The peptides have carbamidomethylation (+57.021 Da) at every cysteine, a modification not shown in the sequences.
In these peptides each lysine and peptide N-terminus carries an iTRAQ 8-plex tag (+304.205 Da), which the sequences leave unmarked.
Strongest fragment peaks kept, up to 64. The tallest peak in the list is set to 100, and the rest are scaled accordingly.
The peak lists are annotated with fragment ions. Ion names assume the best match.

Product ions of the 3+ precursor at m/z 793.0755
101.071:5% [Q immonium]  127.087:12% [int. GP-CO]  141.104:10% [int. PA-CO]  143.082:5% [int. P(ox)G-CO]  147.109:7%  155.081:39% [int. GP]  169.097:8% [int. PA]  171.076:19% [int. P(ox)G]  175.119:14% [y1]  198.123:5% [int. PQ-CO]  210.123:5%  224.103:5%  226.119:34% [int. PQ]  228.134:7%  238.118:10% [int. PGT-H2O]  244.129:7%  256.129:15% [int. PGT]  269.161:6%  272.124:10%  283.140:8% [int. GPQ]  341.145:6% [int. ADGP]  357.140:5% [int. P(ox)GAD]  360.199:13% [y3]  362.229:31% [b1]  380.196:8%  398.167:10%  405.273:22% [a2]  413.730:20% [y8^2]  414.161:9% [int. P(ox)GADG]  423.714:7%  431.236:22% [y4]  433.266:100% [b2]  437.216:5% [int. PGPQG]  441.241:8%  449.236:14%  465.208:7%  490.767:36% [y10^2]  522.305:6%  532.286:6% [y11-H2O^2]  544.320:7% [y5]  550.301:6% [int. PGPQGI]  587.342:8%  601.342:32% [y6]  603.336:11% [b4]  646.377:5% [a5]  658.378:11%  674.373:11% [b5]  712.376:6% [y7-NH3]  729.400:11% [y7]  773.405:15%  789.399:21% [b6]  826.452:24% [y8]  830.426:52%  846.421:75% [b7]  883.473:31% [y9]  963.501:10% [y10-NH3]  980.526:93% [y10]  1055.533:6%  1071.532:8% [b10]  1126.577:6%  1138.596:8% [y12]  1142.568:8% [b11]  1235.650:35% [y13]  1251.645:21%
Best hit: GAP(ox)GADGPAGAPGTPGPQGIAGQR (confidence 0.50) / GAPGADGPAGAP(ox)GTPGPQGIAGQR (confidence 0.15)
Same sequence; the site is what is uncertain.
Observed mass: 2376.205 Da

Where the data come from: The sample under study is from Capra hircus. Enzyme used for proteolysis: trypsin. The spectra were recorded on Q Exactive HF.